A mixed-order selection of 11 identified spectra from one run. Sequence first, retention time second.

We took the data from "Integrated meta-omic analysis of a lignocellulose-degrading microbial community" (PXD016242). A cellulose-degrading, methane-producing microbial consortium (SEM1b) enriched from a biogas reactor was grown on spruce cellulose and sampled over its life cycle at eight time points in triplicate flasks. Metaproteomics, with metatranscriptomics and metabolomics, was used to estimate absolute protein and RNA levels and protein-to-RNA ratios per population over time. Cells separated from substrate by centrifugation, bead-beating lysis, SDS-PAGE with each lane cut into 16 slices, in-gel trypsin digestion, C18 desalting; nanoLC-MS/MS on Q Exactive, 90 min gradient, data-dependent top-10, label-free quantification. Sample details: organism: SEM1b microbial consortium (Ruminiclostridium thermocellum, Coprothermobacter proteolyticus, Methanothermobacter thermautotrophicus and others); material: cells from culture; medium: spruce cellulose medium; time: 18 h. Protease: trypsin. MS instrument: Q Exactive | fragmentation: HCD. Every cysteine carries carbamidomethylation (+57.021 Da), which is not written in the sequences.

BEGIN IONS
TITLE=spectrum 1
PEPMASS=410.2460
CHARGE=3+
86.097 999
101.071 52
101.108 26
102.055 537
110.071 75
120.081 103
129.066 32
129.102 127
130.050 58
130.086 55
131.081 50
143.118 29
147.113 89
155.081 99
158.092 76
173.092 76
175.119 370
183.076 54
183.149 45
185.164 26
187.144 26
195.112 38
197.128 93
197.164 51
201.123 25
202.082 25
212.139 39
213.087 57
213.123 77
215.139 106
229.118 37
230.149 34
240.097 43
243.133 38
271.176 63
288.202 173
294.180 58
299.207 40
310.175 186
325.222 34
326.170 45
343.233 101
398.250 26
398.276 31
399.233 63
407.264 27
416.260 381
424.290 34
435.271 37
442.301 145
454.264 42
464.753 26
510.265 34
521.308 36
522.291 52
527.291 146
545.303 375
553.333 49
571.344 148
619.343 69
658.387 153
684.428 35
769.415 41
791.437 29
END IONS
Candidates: {"KTLVELEQLR": "secure"}
Interpreted peaks:
175.119: y1
288.202: y2
416.260: y3
545.303: y4
658.387: y5
230.149: b2
343.233: b3
442.301: b4
571.344: b5
684.428: b6
158.092: y1-NH3
271.176: y2-NH3
398.250: y3-H2O
399.233: y3-NH3
527.291: y4-H2O
769.415: y6-H2O
212.139: b2-H2O
213.123: b2-NH3
325.222: b3-H2O
424.290: b4-H2O
553.333: b5-H2O
101.108: a1
187.144: TL-CO internal
197.128: TL-H2O internal
201.123: VE-CO internal
215.139: TL internal
229.118: VE internal
243.133: EL internal
86.097: imm. L/I
101.071: imm. Q
102.055: imm. E
RT (min): 16.4

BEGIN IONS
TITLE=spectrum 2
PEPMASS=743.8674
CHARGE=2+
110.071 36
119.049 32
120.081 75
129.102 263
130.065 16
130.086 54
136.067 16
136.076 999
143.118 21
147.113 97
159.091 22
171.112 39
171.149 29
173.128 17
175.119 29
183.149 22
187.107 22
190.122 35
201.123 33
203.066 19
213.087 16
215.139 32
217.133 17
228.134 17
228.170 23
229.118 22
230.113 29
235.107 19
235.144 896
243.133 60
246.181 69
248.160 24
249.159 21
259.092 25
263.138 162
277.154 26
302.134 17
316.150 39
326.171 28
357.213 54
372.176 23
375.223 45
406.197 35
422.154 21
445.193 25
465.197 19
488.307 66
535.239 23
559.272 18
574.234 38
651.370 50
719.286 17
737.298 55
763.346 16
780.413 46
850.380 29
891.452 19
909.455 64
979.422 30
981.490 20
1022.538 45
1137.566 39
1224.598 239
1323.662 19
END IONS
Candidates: {"YVSDLEEYLEVK": "secure"}
Interpreted peaks:
147.113: y1
246.181: y2
375.223: y3
488.307: y4
651.370: y5
780.413: y6
909.455: y7
1022.538: y8
1137.566: y9
1224.598: y10
1323.662: y11
263.138: b2
465.197: b4
129.102: y1-H2O
130.086: y1-NH3
228.170: y2-H2O
357.213: y3-H2O
891.452: y7-H2O
235.144: a2
187.107: VS internal
201.123: DL-CO internal
203.066: SD internal
215.139: LE-CO internal
229.118: DL internal
243.133: LE internal
249.159: YL-CO internal
259.092: EE internal
277.154: YL internal
302.134: VSD internal
316.150: SDL internal
372.176: LEE internal
406.197: EYL internal
422.154: EEY internal
445.193: SDLE internal
535.239: LEEY internal
136.076: imm. Y
RT (min): 33.7

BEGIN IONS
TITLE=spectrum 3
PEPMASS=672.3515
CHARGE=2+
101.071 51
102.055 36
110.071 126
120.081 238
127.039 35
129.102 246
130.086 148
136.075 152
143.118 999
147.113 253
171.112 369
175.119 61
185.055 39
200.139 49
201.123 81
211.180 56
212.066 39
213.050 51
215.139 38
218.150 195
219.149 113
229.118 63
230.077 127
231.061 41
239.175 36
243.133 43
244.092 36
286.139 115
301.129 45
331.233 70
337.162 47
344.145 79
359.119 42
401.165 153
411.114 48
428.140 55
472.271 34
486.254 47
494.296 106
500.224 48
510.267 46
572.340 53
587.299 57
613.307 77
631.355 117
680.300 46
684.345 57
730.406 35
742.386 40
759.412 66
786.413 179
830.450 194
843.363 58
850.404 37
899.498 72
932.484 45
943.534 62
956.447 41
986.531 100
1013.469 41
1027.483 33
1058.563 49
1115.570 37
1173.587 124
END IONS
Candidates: {"GIDDLAQHYLAK": "secure"}
Interpreted peaks:
147.113: y1
218.150: y2
331.233: y3
494.296: y4
631.355: y5
759.412: y6
830.450: y7
943.534: y8
472.271: y8^2
1058.563: y9
1173.587: y10
587.299: y10^2
171.112: b2
286.139: b3
401.165: b4
850.404: b8
1013.469: b9
129.102: y1-H2O
130.086: y1-NH3
200.139: y2-H2O
201.123: y2-NH3
742.386: y6-NH3
143.118: a2
229.118: ID internal
231.061: DD internal
301.129: HY internal
337.162: AQH internal
344.145: IDD internal
500.224: AQHY internal
101.071: imm. Q
110.071: imm. H
136.075: imm. Y
RT (min): 20.8

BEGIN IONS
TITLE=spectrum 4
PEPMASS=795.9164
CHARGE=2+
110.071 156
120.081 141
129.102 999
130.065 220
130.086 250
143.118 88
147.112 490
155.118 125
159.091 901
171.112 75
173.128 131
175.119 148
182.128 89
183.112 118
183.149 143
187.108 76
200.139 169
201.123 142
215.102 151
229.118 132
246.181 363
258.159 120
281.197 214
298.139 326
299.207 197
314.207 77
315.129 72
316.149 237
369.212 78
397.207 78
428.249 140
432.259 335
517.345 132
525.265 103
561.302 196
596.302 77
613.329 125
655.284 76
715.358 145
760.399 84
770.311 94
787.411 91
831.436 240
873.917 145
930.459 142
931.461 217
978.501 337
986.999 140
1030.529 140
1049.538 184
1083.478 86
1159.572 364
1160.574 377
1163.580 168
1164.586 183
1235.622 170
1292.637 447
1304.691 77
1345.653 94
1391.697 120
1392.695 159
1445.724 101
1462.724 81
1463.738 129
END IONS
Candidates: {"KAVENAFGNVEWVK": "secure"}
Interpreted peaks:
147.112: y1
246.181: y2
432.259: y3
561.302: y4
831.436: y7
978.501: y8
1049.538: y9
1163.580: y10
1391.697: y12
1462.724: y13
200.139: b2
299.207: b3
428.249: b4
613.329: b6
760.399: b7
931.461: b9
1030.529: b10
1159.572: b11
1345.653: b12
129.102: y1-H2O
130.086: y1-NH3
182.128: b2-H2O
183.112: b2-NH3
281.197: b3-H2O
596.302: b6-NH3
143.118: AV-CO internal
171.112: AV internal
201.123: VE-CO internal
229.118: VE internal
315.129: ENA internal
120.081: imm. F
159.091: imm. W
1160.574: b11+i
1164.586: y10+i
1392.695: y12+i
1463.738: y13+i
RT (min): 18.6

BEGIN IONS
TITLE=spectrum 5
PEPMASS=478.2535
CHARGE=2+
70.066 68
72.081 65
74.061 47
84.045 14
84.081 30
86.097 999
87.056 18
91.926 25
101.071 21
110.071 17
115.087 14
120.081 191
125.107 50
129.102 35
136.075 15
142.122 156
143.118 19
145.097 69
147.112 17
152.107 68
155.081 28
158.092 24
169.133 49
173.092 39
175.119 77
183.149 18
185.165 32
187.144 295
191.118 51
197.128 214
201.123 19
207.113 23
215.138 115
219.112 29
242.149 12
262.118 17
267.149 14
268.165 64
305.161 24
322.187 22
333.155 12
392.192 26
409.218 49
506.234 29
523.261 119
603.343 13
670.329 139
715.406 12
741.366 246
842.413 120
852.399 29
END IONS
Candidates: {"LTAFNSFR": "secure"}
Interpreted peaks:
175.119: y1
322.187: y2
409.218: y3
523.261: y4
670.329: y5
741.366: y6
842.413: y7
215.138: b2
158.092: y1-NH3
305.161: y2-NH3
392.192: y3-NH3
506.234: y4-NH3
197.128: b2-H2O
268.165: b3-H2O
187.144: a2
145.097: TA-CO internal
155.081: TA-H2O internal
173.092: TA internal
191.118: AF-CO internal
219.112: AF internal
262.118: FN internal
333.155: AFN internal
74.061: imm. T
86.097: imm. L/I
87.056: imm. N
120.081: imm. F
RT (min): 17.7

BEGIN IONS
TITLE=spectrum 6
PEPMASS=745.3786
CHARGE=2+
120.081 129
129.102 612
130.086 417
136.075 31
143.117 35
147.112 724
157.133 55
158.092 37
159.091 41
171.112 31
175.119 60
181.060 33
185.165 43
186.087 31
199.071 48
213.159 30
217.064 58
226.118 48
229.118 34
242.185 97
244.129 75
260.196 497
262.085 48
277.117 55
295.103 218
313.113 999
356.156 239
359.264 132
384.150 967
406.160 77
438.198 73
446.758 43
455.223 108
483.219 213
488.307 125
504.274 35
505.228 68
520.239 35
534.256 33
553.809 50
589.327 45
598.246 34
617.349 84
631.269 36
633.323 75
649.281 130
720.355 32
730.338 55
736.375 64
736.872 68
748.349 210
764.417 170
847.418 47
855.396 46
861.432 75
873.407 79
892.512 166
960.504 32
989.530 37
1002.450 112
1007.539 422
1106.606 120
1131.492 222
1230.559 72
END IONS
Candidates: {"(-17.03)-QSNAVDKFEEVLK": "secure"}
Interpreted peaks:
147.112: y1
260.196: y2
359.264: y3
488.307: y4
617.349: y5
764.417: y6
892.512: y7
446.758: y7^2
1007.539: y8
504.274: y8^2
1106.606: y9
553.809: y9^2
589.327: y10^2
199.071: b2
313.113: b3
384.150: b4
483.219: b5
598.246: b6
873.407: b8
1002.450: b9
1131.492: b10
1230.559: b11
129.102: y1-H2O
130.086: y1-NH3
242.185: y2-H2O
989.530: y8-H2O
181.060: b2-H2O
295.103: b3-H2O
855.396: b8-H2O
356.156: a4
455.223: a5
736.375: parent-H2O^2
736.872: parent-NH3^2
143.117: AV-CO internal
158.092: NA-CO internal
171.112: AV internal
185.165: VL-CO internal
186.087: NA internal
213.159: VL internal
229.118: EV internal
244.129: DK internal
277.117: FE internal
406.160: FEE internal
505.228: FEEV internal
520.239: DKFE internal
534.256: KFEE internal
120.081: imm. F
RT (min): 29.6

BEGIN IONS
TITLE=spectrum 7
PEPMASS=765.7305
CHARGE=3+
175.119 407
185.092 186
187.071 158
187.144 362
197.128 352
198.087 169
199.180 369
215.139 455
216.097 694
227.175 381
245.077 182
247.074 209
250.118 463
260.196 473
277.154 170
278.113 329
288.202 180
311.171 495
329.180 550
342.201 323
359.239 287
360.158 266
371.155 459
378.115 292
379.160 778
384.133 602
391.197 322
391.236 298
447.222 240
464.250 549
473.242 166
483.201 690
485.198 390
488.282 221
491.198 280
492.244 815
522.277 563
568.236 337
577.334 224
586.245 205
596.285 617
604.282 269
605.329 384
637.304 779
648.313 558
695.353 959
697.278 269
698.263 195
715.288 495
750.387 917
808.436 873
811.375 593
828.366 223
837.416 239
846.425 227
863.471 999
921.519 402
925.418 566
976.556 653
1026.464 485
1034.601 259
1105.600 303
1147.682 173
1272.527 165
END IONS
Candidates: {"ITNYLPSGENTEILLDMMIK": "probable"}
Interpreted peaks:
260.196: y2
391.236: y3
522.277: y4
637.304: y5
750.387: y6
863.471: y7
976.556: y8
1105.600: y9
215.139: b2
329.180: b3
492.244: b4
605.329: b5
837.416: y15-NH3^2
197.128: b2-H2O
311.171: b3-H2O
187.144: a2
464.250: a4
577.334: a5
342.201: LLD internal
360.158: LDM internal
371.155: PSGE internal
378.115: DMM internal
379.160: TNY internal
391.197: NYL internal
473.242: LLDM internal
485.198: PSGEN internal
491.198: LDMM internal
586.245: PSGENT internal
Apparently also in the isolation window: DMHVLVILTDMTNYCEALR (3+, m/z 765.37): y1 175.119, b2 247.074, y2 288.202, y3 359.239, b3 384.133, b4 483.201, y4 488.282, b5 596.285, y5 648.313, b6 695.353, b7 808.436, y6 811.375, b8 921.519, y7 925.418, y8 1026.464, y10 1272.527
RT (min): 52.9

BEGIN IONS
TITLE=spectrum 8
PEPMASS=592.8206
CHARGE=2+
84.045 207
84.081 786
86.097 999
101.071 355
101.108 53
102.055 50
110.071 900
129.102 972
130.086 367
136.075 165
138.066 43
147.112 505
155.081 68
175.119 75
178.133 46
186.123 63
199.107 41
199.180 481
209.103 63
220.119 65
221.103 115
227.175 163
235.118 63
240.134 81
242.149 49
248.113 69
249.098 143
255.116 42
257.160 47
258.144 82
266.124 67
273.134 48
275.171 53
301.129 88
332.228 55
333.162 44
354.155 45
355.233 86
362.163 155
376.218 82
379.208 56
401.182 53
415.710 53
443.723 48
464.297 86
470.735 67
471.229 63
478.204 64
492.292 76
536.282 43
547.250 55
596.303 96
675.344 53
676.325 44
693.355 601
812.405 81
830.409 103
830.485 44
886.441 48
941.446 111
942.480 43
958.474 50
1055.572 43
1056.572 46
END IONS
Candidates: {"IIQHPGYTQK": "probable"}
Interpreted peaks:
147.112: y1
275.171: y2
376.218: y3
596.303: y5
693.355: y6
830.409: y7
415.710: y7^2
958.474: y8
536.282: y9^2
227.175: b2
355.233: b3
492.292: b4
129.102: y1-H2O
130.086: y1-NH3
257.160: y2-H2O
258.144: y2-NH3
675.344: y6-H2O
676.325: y6-NH3
812.405: y7-H2O
941.446: y8-NH3
470.735: y8-H2O^2
471.229: y8-NH3^2
199.180: a2
464.297: a4
155.081: PG internal
235.118: HP internal
242.149: IQ internal
266.124: QH internal
379.208: IQH internal
547.250: PGYTQ internal
84.045: imm. Q-NH3
84.081: imm. K-NH3
86.097: imm. L/I
101.071: imm. Q
101.108: imm. K
110.071: imm. H
136.075: imm. Y
RT (min): 12.1

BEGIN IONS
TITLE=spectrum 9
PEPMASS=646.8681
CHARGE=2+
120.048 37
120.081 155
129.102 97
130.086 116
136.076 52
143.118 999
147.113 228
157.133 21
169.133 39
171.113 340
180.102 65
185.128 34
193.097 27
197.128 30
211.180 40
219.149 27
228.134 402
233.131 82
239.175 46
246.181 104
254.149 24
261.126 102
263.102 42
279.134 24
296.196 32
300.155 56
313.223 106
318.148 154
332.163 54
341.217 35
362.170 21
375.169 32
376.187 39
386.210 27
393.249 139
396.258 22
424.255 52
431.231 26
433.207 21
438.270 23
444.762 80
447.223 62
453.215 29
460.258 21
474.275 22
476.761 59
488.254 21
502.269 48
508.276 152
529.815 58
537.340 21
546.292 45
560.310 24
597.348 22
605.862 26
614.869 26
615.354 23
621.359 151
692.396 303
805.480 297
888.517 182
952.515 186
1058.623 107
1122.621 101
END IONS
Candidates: {"GIGLM(+15.99)LAIDFVK": "secure"}
Interpreted peaks:
147.113: y1
246.181: y2
393.249: y3
508.276: y4
621.359: y5
692.396: y6
805.480: y7
952.515: y8
476.761: y8^2
1122.621: y10
171.113: b2
228.134: b3
341.217: b4
488.254: b5
129.102: y1-H2O
130.086: y1-NH3
888.517: y8-CH4SO
444.762: y8-CH4SO^2
1058.623: y10-CH4SO
424.255: b5-CH4SO
537.340: b6-CH4SO
143.118: a2
313.223: a4
460.258: a5
614.869: parent-CH4SO^2
157.133: LA-CO internal
185.128: LA internal
233.131: LM(+15.99)-CO internal
261.126: LM(+15.99) internal
263.102: DF internal
300.155: AID internal
318.148: GLM(+15.99) internal
332.163: M(+15.99)LA internal
362.170: DFV internal
376.187: IDF internal
431.231: IGLM(+15.99) internal
447.223: AIDF internal
120.081: imm. F
RT (min): 43.0

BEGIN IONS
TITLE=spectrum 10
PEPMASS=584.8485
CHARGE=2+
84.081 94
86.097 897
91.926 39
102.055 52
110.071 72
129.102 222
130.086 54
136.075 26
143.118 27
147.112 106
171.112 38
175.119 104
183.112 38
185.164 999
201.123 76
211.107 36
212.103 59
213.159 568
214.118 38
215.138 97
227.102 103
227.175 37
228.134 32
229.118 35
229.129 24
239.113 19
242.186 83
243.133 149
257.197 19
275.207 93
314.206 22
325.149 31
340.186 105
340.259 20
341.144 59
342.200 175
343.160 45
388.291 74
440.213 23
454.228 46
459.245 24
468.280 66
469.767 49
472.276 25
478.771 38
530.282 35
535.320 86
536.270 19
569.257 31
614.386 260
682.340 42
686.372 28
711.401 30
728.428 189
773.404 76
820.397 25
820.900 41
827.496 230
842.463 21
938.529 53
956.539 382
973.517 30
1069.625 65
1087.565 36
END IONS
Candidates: {"VLEVNPELKK": "secure"}
Interpreted peaks:
147.112: y1
275.207: y2
388.291: y3
614.386: y5
728.428: y6
827.496: y7
956.539: y8
478.771: y8^2
1069.625: y9
535.320: y9^2
213.159: b2
342.200: b3
129.102: y1-H2O
130.086: y1-NH3
257.197: y2-H2O
711.401: y6-NH3
938.529: y8-H2O
469.767: y8-H2O^2
185.164: a2
314.206: a3
201.123: EV-CO internal
211.107: EV-H2O internal
212.103: NP internal
214.118: VN internal
215.138: LE-CO internal
227.102: PE internal
229.118: EV internal
242.186: LK internal
243.133: LE internal
325.149: EVN-H2O internal
340.186: PEL internal
341.144: NPE internal
343.160: EVN internal
440.213: EVNP internal
454.228: NPEL internal
468.280: PELK internal
84.081: imm. K-NH3
86.097: imm. L/I
102.055: imm. E
Apparently also in the isolation window: LGGAETHNSISGVAHFR (3+, m/z 584.96): b2 171.112, y1 175.119, b3 228.134, y3 459.245, y4 530.282, y6 686.372, y7 773.404, y9 973.517, y10 1087.565
RT (min): 12.6

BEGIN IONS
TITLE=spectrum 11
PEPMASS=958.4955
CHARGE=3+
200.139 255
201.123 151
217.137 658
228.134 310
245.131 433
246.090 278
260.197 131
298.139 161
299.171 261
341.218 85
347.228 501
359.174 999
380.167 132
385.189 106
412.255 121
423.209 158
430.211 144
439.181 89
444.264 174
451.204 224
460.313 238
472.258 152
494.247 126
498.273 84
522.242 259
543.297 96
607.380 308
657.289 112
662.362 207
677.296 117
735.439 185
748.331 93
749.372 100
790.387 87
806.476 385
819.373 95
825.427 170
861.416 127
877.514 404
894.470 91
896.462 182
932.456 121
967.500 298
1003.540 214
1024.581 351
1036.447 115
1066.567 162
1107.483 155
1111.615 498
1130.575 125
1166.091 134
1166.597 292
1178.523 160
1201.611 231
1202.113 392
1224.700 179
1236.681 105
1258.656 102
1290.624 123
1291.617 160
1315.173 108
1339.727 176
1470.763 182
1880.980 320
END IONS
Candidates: {"LMNLAAGQGHPAEIMDLSFAAQFLSLK": "secure"}
Interpreted peaks:
260.197: y2
347.228: y3
460.313: y4
607.380: y5
735.439: y6
806.476: y7
877.514: y8
1024.581: y9
1111.615: y10
1224.700: y11
1339.727: y12
1470.763: y13
1880.980: y17
1130.575: y21^2
1166.091: y22^2
1201.611: y23^2
1315.173: y25^2
245.131: b2
359.174: b3
472.258: b4
543.297: b5
1290.624: b13
217.137: a2
444.264: a4
200.139: NL-CO internal
201.123: LS internal
228.134: NL internal
246.090: MN internal
298.139: PAE internal
299.171: NLA internal
380.167: GQGH internal
430.211: MNLA internal
657.289: PAEIMD internal
1166.597: y22^2+i
1202.113: y23^2+i
1291.617: b13+i
RT (min): 54.4